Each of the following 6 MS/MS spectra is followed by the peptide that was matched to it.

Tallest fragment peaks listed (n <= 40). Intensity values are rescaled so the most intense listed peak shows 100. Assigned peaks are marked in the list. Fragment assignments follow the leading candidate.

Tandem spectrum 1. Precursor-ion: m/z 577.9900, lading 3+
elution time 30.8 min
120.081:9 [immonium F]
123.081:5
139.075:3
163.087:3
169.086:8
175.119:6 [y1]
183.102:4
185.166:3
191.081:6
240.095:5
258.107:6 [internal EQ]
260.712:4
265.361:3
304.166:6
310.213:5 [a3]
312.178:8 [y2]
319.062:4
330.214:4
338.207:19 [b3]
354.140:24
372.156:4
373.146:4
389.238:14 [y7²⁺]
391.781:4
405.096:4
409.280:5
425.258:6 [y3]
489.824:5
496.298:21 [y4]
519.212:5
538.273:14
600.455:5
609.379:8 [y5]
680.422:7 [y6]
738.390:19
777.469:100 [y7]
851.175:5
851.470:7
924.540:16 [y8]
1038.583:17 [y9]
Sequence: [Gln->pyro-Glu]-QLLVEQNFPAIAIHR (prob. 99%)
Modifications: cyclisation to pyroglutamate on the N-terminus | Intensity explained: 60%

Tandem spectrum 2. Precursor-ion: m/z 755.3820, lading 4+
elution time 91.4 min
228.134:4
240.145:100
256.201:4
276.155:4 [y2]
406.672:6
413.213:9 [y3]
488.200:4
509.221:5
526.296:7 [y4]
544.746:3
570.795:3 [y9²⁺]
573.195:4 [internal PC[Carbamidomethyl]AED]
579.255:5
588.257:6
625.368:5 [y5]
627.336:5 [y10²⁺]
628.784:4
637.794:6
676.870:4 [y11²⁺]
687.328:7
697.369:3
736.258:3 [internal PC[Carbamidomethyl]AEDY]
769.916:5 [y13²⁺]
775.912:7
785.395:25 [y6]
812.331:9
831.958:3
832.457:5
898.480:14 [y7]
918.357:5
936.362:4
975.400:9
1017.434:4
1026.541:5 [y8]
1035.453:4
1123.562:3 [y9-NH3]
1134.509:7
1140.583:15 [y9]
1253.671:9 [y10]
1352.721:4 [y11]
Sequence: EAKRM[Oxidation]PC[Carbamidomethyl]AEDYLSVVLNQLC[Carbamidomethyl]VLHEK (prob. 90%)
Modifications: oxidation on M5, carbamidomethylation on C7 and carbamidomethylation on C20 | Intensity explained: 37% | From protein: Albumin (ALB, P02768) | Position in protein: 466-490 | Taxon: Homo sapiens

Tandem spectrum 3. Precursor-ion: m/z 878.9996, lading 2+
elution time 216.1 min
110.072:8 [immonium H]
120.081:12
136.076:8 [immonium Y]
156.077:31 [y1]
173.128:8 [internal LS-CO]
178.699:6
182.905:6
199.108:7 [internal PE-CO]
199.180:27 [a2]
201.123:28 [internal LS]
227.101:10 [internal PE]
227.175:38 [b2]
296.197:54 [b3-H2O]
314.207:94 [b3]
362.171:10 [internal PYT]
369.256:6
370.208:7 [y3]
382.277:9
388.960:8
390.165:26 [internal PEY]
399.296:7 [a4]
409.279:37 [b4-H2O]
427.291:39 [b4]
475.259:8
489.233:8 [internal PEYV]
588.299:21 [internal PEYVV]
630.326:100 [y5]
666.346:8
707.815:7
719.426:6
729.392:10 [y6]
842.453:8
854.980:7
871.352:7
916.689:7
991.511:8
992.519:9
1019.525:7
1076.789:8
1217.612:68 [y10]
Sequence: LLSLLPEYVVPYTIH (prob. 99%)
Modifications: none | Intensity explained: 83% | From protein: Sister chromatid cohesion protein PDS5 homolog B (PDS5B, Q9NTI5) | Position in protein: 983-997 | Taxon: Homo sapiens

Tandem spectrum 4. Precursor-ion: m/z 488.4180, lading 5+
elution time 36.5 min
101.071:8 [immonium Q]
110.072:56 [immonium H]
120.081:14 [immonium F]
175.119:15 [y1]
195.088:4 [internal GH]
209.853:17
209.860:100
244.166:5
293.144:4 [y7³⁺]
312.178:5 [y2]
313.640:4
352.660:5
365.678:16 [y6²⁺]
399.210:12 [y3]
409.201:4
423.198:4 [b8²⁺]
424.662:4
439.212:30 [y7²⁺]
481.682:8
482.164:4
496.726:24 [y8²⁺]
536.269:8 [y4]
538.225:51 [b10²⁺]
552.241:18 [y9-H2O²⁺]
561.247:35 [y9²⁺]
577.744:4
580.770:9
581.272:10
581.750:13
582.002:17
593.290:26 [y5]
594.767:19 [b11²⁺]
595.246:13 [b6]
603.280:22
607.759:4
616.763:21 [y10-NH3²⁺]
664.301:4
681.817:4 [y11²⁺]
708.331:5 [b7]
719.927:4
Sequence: LGGHDDLHDDLQEDFHGHSHR picked at isotope +1 (prob. 85%)
Modifications: none | Intensity explained: 63% | From protein: Zinc transporter SLC39A7 (SLC39A7, Q92504) | Position in protein: 28-48 | Taxon: Homo sapiens

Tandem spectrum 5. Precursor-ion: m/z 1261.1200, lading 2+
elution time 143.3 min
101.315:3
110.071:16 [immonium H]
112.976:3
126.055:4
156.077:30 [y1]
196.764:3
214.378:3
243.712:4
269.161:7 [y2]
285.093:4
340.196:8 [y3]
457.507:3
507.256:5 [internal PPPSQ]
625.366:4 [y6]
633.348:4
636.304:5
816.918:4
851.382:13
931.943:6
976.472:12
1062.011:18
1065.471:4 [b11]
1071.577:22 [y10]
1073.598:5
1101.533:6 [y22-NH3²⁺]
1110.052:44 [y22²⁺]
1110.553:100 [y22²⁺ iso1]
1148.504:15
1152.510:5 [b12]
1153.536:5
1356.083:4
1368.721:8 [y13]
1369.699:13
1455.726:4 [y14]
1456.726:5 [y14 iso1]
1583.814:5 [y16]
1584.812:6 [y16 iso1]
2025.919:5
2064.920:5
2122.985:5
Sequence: ATEPPPSQEGASPAEPSVYATLAIH picked at isotope +1 (prob. 90%)
Modifications: none | Intensity explained: 66% | From protein: Leukocyte immunoglobulin-like receptor subfamily B member 4 (LILRB4, Q8NHJ6) | Position in protein: 424-448 | Taxon: Homo sapiens

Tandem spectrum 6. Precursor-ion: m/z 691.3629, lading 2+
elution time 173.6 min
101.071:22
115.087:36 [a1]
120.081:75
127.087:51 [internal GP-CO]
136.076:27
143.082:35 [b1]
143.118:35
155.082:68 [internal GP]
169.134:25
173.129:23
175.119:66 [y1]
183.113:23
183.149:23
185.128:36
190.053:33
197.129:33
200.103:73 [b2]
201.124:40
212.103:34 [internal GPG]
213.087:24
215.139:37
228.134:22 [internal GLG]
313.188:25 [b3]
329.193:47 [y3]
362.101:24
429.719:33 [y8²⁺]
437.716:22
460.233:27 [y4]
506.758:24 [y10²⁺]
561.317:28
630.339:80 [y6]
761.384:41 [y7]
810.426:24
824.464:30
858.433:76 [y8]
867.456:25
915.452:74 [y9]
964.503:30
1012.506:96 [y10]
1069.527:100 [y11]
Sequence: [Carbamyl]-VGLGPGPMGLMGPR (prob. 99%)
Modifications: carbamylation on the N-terminus | Intensity explained: 61% | From protein: Collagen alpha-2(I) chain (COL1A2, P08123) | Position in protein: 86-99 | Taxon: Homo sapiens

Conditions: This sample is of Homo sapiens origin. Precursors were fragmented using HCD.